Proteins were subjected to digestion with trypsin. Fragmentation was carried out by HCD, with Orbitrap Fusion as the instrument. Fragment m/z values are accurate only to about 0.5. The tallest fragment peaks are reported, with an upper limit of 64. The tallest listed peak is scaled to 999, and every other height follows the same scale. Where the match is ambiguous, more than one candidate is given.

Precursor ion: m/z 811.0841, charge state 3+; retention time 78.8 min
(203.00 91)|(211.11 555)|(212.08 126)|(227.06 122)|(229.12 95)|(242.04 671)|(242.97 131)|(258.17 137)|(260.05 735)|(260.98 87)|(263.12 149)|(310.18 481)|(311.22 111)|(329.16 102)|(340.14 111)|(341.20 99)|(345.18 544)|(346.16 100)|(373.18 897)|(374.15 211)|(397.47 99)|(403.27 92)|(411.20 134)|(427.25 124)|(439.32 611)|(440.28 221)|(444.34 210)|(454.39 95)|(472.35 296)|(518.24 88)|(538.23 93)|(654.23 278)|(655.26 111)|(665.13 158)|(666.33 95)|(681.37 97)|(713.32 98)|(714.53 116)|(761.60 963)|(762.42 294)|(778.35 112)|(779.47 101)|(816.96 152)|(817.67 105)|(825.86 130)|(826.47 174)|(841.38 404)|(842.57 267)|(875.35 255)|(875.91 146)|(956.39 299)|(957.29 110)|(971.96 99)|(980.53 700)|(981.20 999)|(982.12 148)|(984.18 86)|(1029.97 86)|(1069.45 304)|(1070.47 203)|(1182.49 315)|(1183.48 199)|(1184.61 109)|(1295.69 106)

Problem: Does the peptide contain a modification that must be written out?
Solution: The answer is no.

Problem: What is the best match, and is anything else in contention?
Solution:
* DSGLVPIVEPEILLDGEHDIDR | 99%

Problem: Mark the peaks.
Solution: [(403.27, "y3"), (518.24, "y4"), (655.26, "y5"), (841.38, "y7"), (956.39, "y8"), (1069.45, "y9"), (1182.49, "y10"), (1295.69, "y11"), (713.32, "y12^2+"), (761.60, "y13^2+"), (825.86, "y14^2+"), (875.35, "y15^2+"), (980.53, "y17^2+"), (1029.97, "y18^2+"), (203.00, "b2"), (260.05, "b3"), (373.18, "b4"), (472.35, "b5"), (242.04, "b3-18"), (345.18, "a4"), (374.15, "b4 M+1"), (842.57, "y7 M+1"), (957.29, "y8 M+1"), (1070.47, "y9 M+1"), (1183.48, "y10 M+1")]

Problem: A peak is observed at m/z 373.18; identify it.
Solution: m/z: 373.18 | Ion: b4 | Description: the first 4 residues (DSGL), charge 1+

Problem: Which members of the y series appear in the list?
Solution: y3, y4, y5, y7, y8, y9, y10, y11, y12, y13, y14, y15, y17 and y18.

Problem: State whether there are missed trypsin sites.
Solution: None.